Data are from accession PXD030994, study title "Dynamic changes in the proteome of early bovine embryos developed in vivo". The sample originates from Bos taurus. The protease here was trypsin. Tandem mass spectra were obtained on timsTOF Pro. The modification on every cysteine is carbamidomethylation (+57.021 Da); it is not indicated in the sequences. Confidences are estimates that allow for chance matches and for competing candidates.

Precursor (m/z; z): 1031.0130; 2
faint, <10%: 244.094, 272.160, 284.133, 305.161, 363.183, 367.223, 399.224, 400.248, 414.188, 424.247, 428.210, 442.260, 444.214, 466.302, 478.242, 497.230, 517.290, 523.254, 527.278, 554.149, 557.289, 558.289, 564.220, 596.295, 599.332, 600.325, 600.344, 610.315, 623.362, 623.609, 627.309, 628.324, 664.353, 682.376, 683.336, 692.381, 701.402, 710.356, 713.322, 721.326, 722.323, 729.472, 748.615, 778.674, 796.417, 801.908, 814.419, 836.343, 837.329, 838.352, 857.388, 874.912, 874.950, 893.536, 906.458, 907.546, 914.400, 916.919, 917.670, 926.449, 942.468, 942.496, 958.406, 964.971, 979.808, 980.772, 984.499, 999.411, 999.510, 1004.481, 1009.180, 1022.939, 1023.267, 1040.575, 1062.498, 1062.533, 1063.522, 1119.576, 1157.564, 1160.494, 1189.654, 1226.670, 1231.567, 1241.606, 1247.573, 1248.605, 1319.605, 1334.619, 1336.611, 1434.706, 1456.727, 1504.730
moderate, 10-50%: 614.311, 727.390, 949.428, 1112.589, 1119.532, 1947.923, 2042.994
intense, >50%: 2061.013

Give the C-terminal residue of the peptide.
R, that is, arginine.

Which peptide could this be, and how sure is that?
LSLQDAVSQGLIDQDMATR (99%)

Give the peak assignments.
424.25 [b4-H2O], 428.21 [int. LQDA], 442.26 [b4], 478.24 [y4], 523.25 [y9-NH3^2], 557.29 [b5], 610.32 [b6-H2O], 628.32 [b6], 710.36 [b7-NH3], 721.33 [y6], 727.39 [b7], 796.42 [b8-H2O], 814.42 [b8], 836.34 [y7], 942.50 [b9], 949.43 [y8], 999.51 [b10], 1062.53 [y9], 1112.59 [b11], 1119.53 [y10], 1247.57 [y11], 1334.62 [y12], 1504.73 [y14], 1947.92 [y18], 2061.01 [precursor]

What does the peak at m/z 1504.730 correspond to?
The m/z 1504.730 peak is y14, meaning the last 14 residues (AVSQGLIDQDMATR), charge 1+.

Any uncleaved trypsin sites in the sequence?
None were missed.

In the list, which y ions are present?
y4, y6, y7, y8, y9, y10, y11, y12, y14 and y18.